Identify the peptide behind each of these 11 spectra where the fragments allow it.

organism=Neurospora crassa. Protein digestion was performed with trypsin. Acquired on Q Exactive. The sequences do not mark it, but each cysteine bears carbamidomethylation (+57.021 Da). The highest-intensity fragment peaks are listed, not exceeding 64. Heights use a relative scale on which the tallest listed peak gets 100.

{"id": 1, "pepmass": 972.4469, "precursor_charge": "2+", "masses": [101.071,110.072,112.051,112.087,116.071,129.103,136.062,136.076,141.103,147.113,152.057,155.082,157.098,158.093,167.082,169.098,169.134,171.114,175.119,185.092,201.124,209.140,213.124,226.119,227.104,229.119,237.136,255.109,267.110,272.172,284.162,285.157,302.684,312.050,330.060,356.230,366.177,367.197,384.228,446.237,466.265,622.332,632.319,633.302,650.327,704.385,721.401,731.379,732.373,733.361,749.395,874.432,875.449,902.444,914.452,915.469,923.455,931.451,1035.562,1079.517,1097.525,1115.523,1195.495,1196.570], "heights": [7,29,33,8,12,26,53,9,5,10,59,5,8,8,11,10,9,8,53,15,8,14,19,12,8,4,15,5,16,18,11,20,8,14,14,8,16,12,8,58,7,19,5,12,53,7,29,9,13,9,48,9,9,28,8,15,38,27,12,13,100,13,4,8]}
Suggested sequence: LGNVEHVPS[Phospho]PTATDGVDR
How sure: very strong
Mods: phosphorylation on S9 | Calculated mass: 1942.8786 Da | Precursor error: +0.3 ppm | Stretches of unproven order: L1-G2, E5-H6, P8-S9, P10-D14, G15-D17
Marked peaks: 110.072 H immonium, 112.087 R-17 immonium, 129.103 internal GV-28, 157.098 internal GV, 158.093 y1-17, 171.114 b2, 175.119 y1, 201.124 internal VE-28, 209.140 internal HV-28, 229.119 internal VE, 237.136 internal HV, 267.110 internal EH, 285.157 b3, 356.230 a4, 366.177 internal VEH, 367.197 b4-17, 384.228 b4, 446.237 y4, 622.332 a6, 632.319 b6-18, 633.302 b6-17, 650.327 b6, 721.401 a7, 731.379 b7-18, 732.373 b7-17, 749.395 b7, 915.469 b9-98, 923.455 p-98^2+, 931.451 y9, 1097.525 y11-98, 1195.495 y11

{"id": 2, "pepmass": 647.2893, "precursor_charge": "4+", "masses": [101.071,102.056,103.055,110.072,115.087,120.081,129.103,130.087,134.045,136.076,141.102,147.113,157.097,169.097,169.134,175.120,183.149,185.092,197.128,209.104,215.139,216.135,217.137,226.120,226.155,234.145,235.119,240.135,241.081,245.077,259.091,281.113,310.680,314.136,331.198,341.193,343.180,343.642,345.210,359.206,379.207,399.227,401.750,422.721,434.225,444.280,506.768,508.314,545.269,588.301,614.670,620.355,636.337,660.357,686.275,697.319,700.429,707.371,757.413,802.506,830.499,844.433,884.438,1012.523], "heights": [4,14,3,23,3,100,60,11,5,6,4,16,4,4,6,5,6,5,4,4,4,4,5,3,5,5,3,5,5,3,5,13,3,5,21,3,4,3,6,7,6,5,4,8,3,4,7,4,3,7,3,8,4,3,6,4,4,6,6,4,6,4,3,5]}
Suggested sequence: HRAS[Phospho]AT[Phospho]PPHPGSTEKDPSEIPSK
How sure: strong
Mods: phosphorylation on S4 and phosphorylation on T6 | Calculated mass: 2585.1313 Da | Precursor error: -1.2 ppm | Stretches of unproven order: H1-D16, S18-E19
Marked peaks: 102.056 E immonium, 110.072 H immonium, 129.103 y1-18, 130.087 y1-17, 147.113 y1, 157.097 y3-18^2+, 216.135 y2-18, 234.145 y2, 314.136 internal PSE, 331.198 y3, 343.642 b6-98^2+, 379.207 y7^2+, 434.225 b4-98, 444.280 y4, 660.357 y6, 686.275 b6-98, 757.413 y7

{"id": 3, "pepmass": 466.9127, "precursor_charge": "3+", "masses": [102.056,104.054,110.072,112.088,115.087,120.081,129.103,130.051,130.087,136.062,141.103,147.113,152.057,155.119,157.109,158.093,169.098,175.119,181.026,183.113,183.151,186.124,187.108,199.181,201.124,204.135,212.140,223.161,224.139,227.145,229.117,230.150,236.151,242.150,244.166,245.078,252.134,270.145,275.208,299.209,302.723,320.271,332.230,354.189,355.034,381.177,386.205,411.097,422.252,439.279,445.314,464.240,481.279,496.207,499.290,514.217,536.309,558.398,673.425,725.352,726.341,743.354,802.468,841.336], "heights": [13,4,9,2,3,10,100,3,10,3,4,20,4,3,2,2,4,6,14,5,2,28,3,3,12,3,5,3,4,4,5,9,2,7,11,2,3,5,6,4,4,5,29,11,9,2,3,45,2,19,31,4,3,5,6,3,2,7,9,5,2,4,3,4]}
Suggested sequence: TKS[Phospho]SLEDILGKK
How sure: weak
Other contenders: TKSS[Phospho]LEDILGKK (weak)
Too few site-determining ions to place the modification firmly.
Marked peaks for the leading candidate: 102.056 E immonium, 129.103 y1-18, 130.087 y1-17, 147.113 y1, 212.140 b2-18, 223.161 y4^2+, 230.150 b2, 275.208 y2, 299.209 internal LGK, 332.230 y3, 386.205 b4-98, 445.314 y4, 499.290 b5-98, 536.309 y10-98^2+, 558.398 y5, 673.425 y6, 743.354 b7-98, 802.468 y7, 841.336 b7

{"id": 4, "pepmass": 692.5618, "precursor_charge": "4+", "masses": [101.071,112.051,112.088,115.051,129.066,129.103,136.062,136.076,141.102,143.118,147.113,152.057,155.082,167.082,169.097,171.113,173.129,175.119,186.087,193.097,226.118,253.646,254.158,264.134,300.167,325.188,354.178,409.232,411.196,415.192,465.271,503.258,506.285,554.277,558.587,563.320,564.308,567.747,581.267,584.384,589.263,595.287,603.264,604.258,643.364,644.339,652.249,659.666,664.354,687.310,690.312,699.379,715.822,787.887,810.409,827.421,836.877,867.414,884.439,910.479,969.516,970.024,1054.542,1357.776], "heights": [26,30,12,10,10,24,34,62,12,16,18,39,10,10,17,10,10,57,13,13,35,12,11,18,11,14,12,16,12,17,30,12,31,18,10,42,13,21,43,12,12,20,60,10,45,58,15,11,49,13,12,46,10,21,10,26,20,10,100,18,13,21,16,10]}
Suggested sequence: RSRT[Phospho]PMT[Phospho]GQGAPAGGQGIGYTGPPHR
How sure: weak
Other contenders: RS[Phospho]RT[Phospho]PMTGQGAPAGGQGIGYTGPPHR (weak); RS[Phospho]RTPMT[Phospho]GQGAPAGGQGIGYTGPPHR (very weak)
Too few site-determining ions to place the modification firmly.
Marked peaks for the leading candidate: 101.071 Q immonium, 112.088 R-17 immonium, 115.051 internal GG, 129.066 internal GA, 136.076 Y immonium, 141.102 internal AP-28, 143.118 internal GI-28, 155.082 internal GP, 169.097 internal AP, 171.113 internal GI, 175.119 y1, 186.087 internal GQ, 226.118 internal GAP, 253.646 y4^2+, 354.178 internal QGAP, 409.232 y3, 506.285 y4, 567.747 b10-98^2+, 603.264 b11-98^2+, 652.249 b11^2+, 664.354 y6, 687.310 b13-98^2+, 715.822 b14-98^2+, 827.421 y7, 836.877 b17-98^2+, 867.414 y8-17, 884.439 y8, 1054.542 y10

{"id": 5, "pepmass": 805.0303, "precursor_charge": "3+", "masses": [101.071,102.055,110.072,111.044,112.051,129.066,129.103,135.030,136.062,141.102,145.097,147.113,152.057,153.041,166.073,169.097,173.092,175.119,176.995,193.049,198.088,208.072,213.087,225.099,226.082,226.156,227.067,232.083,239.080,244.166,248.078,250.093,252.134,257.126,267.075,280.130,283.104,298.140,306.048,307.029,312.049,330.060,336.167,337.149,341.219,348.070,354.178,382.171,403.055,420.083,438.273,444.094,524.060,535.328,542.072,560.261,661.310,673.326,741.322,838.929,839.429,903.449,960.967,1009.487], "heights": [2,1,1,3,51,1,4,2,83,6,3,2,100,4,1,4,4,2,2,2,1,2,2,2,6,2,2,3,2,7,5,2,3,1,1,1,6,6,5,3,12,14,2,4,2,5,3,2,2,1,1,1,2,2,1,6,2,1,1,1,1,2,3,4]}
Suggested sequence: S[Phospho]VEPDENERPPAQQQQQQPK
How sure: strong
Mods: phosphorylation on S1 | Calculated mass: 2412.0707 Da | Precursor error: -0.7 ppm | Stretches of unproven order: S1-V2, N7-Q18
Marked peaks: 101.071 Q immonium, 102.055 E immonium, 129.103 y1-18, 147.113 y1, 169.097 b2-98, 226.156 y2-18, 239.080 a2, 244.166 y2, 267.075 b2, 298.140 b3-98, 673.326 y17^3+, 838.929 y14^2+, 839.429 y14^2+ isotope, 903.449 y15^2+, 960.967 y16^2+, 1009.487 y17^2+

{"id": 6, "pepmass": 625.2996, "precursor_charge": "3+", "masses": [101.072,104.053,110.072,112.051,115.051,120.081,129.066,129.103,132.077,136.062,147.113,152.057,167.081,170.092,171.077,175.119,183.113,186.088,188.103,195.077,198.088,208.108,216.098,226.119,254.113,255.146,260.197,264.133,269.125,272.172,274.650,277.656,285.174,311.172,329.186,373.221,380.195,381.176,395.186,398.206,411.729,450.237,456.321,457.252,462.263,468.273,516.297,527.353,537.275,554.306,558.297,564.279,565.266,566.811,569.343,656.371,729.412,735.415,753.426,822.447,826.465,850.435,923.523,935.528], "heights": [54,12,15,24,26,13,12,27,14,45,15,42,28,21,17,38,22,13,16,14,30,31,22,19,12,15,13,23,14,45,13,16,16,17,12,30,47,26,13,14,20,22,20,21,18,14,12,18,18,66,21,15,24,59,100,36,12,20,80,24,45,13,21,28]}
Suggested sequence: GGQGTQAS[Phospho]SPPPSDAPVIK
How sure: very weak
Other contenders: GGQGTQASS[Phospho]PPPSDAPVIK (very weak); GGQGT[Phospho]QASSPPPSDAPVIK (very weak)
Too few site-determining ions to place the modification firmly.
Marked peaks for the leading candidate: 101.072 Q immonium, 115.051 b2, 129.103 y1-18, 147.113 y1, 260.197 y2, 456.321 y4, 462.263 y9^2+, 527.353 y5, 554.306 y11^2+, 729.412 y7, 826.465 y8, 923.523 y9

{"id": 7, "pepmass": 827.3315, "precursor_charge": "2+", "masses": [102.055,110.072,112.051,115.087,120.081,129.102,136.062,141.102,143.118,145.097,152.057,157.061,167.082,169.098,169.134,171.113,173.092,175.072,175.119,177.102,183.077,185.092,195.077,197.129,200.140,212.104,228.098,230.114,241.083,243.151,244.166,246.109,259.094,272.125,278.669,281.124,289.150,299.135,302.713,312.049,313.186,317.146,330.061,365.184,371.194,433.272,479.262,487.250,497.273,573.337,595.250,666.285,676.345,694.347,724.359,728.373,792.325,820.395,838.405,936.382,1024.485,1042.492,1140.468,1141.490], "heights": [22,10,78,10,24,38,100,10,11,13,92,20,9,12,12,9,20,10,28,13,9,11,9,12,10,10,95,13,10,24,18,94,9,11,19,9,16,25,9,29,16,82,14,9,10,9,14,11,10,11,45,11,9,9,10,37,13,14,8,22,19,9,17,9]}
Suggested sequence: SSAAVGFGSGS[Phospho]APSS[Phospho]PK
How sure: weak
Other contenders: SSAAVGFGS[Phospho]GSAPSS[Phospho]PK (weak)
Too few site-determining ions to place the modification firmly.
Marked peaks for the leading candidate: 120.081 F immonium, 129.102 y1-18, 157.061 b2-18, 175.072 b2, 212.104 internal SAA-18, 228.098 b3-18, 230.114 internal SAA, 244.166 y2, 246.109 b3, 289.150 a4, 299.135 b4-18, 313.186 y3-98, 317.146 b4, 497.273 y5-98, 595.250 y5, 666.285 y6, 792.325 y8-98, 936.382 y10-98, 1140.468 y12-98

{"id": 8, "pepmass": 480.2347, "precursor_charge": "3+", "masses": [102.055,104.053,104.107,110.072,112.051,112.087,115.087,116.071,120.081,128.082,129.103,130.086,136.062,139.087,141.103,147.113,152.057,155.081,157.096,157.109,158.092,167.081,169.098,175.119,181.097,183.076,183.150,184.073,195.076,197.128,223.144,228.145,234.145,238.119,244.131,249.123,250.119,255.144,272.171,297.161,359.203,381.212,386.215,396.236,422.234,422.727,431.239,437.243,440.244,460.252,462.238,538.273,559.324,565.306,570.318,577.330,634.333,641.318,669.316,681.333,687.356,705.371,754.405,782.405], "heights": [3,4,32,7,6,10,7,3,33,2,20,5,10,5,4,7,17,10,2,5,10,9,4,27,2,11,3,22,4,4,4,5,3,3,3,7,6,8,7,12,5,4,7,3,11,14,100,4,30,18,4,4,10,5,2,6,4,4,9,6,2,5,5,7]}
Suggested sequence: NRT[Phospho]PSMLVTSPR
How sure: weak
Other contenders: NRTPS[Phospho]MLVTSPR (weak)
Too few site-determining ions to place the modification firmly.
Marked peaks for the leading candidate: 104.053 M immonium, 112.087 R-17 immonium, 157.109 y1-18, 158.092 y1-17, 175.119 y1, 255.144 y2-17, 272.171 y2, 359.203 y3, 460.252 y4, 538.273 b5-98, 559.324 y5, 669.316 b6-98, 782.405 b7-98

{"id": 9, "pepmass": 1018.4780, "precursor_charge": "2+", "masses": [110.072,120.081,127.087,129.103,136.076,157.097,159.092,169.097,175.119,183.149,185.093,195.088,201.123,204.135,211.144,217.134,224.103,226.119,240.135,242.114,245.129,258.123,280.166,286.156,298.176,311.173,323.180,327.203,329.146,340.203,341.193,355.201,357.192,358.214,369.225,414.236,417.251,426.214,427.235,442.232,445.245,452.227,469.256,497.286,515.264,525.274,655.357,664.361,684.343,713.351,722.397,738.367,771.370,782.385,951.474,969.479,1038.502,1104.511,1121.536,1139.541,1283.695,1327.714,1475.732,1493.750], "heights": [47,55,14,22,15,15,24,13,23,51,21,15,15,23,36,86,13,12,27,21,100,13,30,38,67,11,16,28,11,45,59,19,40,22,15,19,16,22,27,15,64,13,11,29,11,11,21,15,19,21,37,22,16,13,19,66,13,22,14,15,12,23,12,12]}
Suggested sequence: FPISPSGITS[Phospho]PTSSQQHGK
How sure: very strong
Mods: phosphorylation on S10 | Calculated mass: 2034.9412 Da | Precursor error: +0.1 ppm | Stretches of unproven order: F1-P2, P5-S10, P11-T12, S14-Q15, G18-K19
Marked peaks: 110.072 H immonium, 120.081 F immonium, 129.103 y1-18, 157.097 internal SP-28, 183.149 internal PI-28, 185.093 internal SP, 195.088 internal HG, 201.123 internal IS, 204.135 y2, 211.144 internal PI, 217.134 a2, 224.103 internal PSG-18, 242.114 internal PSG, 245.129 b2, 280.166 internal PIS-18, 298.176 internal PIS, 329.146 internal SPSG, 340.203 b3-18, 341.193 y3, 355.201 internal PSGI, 358.214 b3, 417.251 a4, 427.235 b4-18, 445.245 b4, 452.227 y4-17, 469.256 y4, 684.343 y6, 771.370 y7, 951.474 y9-18, 969.479 y9, 1038.502 y10-98, 1139.541 y11-98, 1493.750 y15-98

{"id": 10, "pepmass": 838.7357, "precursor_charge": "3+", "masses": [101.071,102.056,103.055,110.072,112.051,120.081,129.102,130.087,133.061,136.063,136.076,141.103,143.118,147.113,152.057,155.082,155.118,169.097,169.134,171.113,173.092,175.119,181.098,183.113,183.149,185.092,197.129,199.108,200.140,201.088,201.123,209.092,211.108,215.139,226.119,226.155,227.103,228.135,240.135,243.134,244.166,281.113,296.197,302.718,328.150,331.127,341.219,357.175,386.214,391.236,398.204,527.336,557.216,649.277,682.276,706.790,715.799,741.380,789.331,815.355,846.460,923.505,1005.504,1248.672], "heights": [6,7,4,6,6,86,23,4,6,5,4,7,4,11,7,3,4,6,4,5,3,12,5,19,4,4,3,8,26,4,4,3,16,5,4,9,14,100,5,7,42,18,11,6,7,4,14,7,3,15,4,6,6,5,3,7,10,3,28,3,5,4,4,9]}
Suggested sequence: LNIEPETNDAAPIDHS[Phospho]QVVFPK
How sure: strong
Mods: phosphorylation on S16 | Calculated mass: 2513.1839 Da | Precursor error: +0.5 ppm | Stretches of unproven order: L1-N2, E4-V19
Marked peaks: 101.071 Q immonium, 102.056 E immonium, 110.072 H immonium, 120.081 F immonium, 129.102 y1-18, 130.087 y1-17, 141.103 internal AP-28, 147.113 y1, 169.097 internal AP, 199.108 internal EP-28, 200.140 a2, 209.092 internal EP-18, 211.108 b2-17, 215.139 internal IE-28, 226.155 y2-18, 227.103 internal EP, 228.135 b2, 240.135 internal AAP, 243.134 internal IE, 244.166 y2, 328.150 internal PET, 331.127 internal TND, 341.219 b3, 357.175 internal NIE, 391.236 y3, 923.505 y8-98, 1248.672 y11-98

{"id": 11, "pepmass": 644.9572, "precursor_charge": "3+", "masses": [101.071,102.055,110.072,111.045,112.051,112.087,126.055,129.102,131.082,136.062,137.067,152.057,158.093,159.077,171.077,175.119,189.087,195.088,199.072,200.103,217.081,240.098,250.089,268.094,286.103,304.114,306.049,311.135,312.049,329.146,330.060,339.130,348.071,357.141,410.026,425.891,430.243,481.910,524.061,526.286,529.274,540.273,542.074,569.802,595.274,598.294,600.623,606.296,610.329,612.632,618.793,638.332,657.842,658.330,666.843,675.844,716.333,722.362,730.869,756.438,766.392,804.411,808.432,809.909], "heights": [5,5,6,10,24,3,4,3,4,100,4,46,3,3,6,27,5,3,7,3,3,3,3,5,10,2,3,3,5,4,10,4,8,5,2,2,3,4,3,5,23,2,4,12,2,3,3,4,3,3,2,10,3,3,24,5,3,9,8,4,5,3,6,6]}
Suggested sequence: ESSAQGHSSRPIS[Phospho]PAADR
How sure: very strong
Mods: phosphorylation on S13 | Calculated mass: 1931.8487 Da | Precursor error: +0.6 ppm | Stretches of unproven order: E1-S2, A4-H7, S8-S13, P14-D17
Marked peaks: 101.071 Q immonium, 102.055 a1, 110.072 H immonium, 112.087 R-17 immonium, 158.093 y1-17, 175.119 y1, 189.087 a2, 199.072 b2-18, 217.081 b2, 286.103 b3-18, 304.114 b3, 357.141 b4-18, 526.286 y10-98^2+, 529.274 y5, 569.802 y11-98^2+, 598.294 y6-98, 618.793 y11^2+, 638.332 y12-98^2+, 666.843 y13-98^2+, 730.869 y14-98^2+, 766.392 y15-98^2+, 808.432 y8-98, 809.909 y16-98^2+